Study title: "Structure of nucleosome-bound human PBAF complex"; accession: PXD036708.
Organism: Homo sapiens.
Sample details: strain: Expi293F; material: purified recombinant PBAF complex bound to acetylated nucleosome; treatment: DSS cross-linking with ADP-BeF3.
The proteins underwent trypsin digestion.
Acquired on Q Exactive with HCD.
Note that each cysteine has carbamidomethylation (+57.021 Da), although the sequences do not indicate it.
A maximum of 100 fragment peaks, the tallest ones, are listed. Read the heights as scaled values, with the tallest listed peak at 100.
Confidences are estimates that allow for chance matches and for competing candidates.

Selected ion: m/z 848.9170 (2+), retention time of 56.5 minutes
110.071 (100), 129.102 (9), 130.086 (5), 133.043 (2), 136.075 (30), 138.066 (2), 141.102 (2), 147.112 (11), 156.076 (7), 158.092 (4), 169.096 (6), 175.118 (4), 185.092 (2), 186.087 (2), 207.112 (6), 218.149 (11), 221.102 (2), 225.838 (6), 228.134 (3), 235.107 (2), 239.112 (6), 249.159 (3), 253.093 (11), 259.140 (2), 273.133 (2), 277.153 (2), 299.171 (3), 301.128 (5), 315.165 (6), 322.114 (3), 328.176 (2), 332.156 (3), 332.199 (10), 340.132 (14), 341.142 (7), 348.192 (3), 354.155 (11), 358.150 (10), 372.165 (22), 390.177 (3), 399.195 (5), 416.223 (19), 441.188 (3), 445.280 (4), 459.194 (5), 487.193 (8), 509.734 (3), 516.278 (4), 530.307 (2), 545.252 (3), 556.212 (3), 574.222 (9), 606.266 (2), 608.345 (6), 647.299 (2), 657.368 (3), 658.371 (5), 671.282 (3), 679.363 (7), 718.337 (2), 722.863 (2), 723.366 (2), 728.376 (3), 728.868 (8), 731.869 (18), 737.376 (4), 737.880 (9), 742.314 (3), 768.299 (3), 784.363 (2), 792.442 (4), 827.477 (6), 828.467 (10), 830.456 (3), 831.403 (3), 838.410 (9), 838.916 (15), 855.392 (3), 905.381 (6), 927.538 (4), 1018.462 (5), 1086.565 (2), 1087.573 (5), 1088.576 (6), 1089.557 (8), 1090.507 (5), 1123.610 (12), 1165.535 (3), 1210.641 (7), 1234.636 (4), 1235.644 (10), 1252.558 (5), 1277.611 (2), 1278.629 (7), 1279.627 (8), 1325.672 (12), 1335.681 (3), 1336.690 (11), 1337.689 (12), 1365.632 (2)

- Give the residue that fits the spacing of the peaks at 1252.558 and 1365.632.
  The gap comes to 113.074. The residue that fits is leucine or isoleucine (L/I), residue mass 113.084.

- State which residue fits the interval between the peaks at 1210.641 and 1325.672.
  The separation is 115.031, consistent with asparagine (N) with deamidation at residue mass 115.027.

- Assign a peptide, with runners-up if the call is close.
  AYHN[Deamidated]SPAYLAYINAK
Probability: 0.99

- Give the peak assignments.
  - 110.071: immonium H
- 136.075: immonium Y
- 372.165: b(3)
- 731.869: y(13)²⁺
- 1123.610: y(10)
- 1325.672: y(12)
- 253.093: internal-HN[Deamidated]
- 218.149: y(2)
- 147.112: y(1)
- 354.155: b(3)-H2O
- 574.222: b(5)
- 129.102: y(1)-H2O
- 487.193: b(4)
- 1210.641: y(11)
- 169.096: internal-PA
- 905.381: b(8)
- 608.345: y(5)
- 315.165: y(3)-NH3
- 207.112: a(2)
- 1018.462: b(9)
- 301.128: internal-YH
- 459.194: a(4)
- 130.086: y(1)-NH3
- 1252.558: b(11)
- 445.280: y(4)
- 158.092: internal-NA-CO
- 516.278: internal-PAYLA
- 556.212: b(5)-H2O
- 742.314: b(7)
- 249.159: internal-YL-CO
- 228.134: internal-IN
- 348.192: internal-AYL
- 509.734: b(9)²⁺
- 299.171: internal-INA
- 671.282: b(6)
- 545.252: b(10)²⁺
- 723.366: y(13)-H2O²⁺ isotope
- 722.863: y(13)-H2O²⁺
- 186.087: internal-NA
- 141.102: internal-PA-CO
- 235.107: b(2)
- 277.153: internal-YL
- 1365.632: b(12)
- 273.133: internal-YH-CO
- 185.092: internal-SP

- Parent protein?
  SWI/SNF-related matrix-associated actin-dependent regulator of chromatin subfamily E member 1 (SMARCE1, Q969G3), residues 132 to 146.

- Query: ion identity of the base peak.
  mz=110.071; ion=immonium H; description=the immonium ion of histidine

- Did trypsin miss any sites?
  Missed cleavages: none.

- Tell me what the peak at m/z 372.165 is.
  m/z 372.165 = b(3); the first 3 residues (AYH), charge 1+.